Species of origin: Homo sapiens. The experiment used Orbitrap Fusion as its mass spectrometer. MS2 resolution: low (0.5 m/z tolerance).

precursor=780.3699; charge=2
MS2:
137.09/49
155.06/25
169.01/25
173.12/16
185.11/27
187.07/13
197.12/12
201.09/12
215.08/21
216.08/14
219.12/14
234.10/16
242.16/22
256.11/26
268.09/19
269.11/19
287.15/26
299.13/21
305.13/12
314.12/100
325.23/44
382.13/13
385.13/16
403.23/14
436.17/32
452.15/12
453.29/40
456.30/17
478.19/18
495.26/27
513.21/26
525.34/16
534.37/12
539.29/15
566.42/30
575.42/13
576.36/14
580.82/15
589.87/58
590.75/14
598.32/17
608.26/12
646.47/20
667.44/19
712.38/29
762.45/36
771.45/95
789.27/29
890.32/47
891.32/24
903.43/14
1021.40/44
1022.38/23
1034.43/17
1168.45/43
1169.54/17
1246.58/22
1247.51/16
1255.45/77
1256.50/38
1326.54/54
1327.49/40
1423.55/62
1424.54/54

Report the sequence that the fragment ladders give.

From precursor m/z 780.3699 and charge 2+, the neutral mass comes to 1558.725 Da.

y series, reading in from the C-terminus, initial value water plus a proton (19.018):
y 185.11: +166.09 = residues not identified by this step
y 314.12: +129.01 = E
y 789.27: +475.15 = residues not identified by this step
y 890.32: +101.05 = T
y 1021.40: +131.08 = M
y 1168.45: +147.05 = F
y 1255.45: +87.00 = S
y 1326.54: +71.09 = A
y 1423.55: +97.01 = P
From the final y ion to the whole peptide (MH+): 136.18 = residues not identified by this step

b ions read from the N-terminal end; the starting point is a proton (1.007):
b 234.10: +233.09 = residues not identified by this step
b 305.13: +71.03 = A
b 539.29: +234.16 = a gap, perhaps A + Y, or F + S, or H + P, or M(+15.99) + S
b 1246.58: +707.29 = residues not identified by this step
Last b ion to MH+ minus water: 295.14 = residues not identified by this step

These singly charged ions give only part of the sequence: <136.18>PASFMT<475.15>E<166.09>.

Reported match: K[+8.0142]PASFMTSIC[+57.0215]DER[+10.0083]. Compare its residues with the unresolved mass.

136.18: K[+8.0142], 136.109 by calculation
475.15: SIC[+57.0215]D, 475.174 by calculation
166.09: R[+10.0083], 166.109 by calculation
Its calculated mass is 1558.724 Da, and the precursor gives 1558.725.

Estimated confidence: 99%
Annotated peaks: y1 185.11; y2 314.12; y6 789.27; y7 890.32; y8 1021.40; y9 1168.45; y10 1255.45; y11 1326.54; y12 1423.55; y12 2+ 712.38; b2 234.10; b3 305.13; b5 539.29; b10 2+ 566.42; b11 1246.58; b3-H2O 287.15; parent-H2O 2+ 771.45; y7 13C 891.32; y8 13C 1022.38; y9 13C 1169.54; b11 13C 1247.51; y10 13C 1256.50; y11 13C 1327.49; y12 13C 1424.54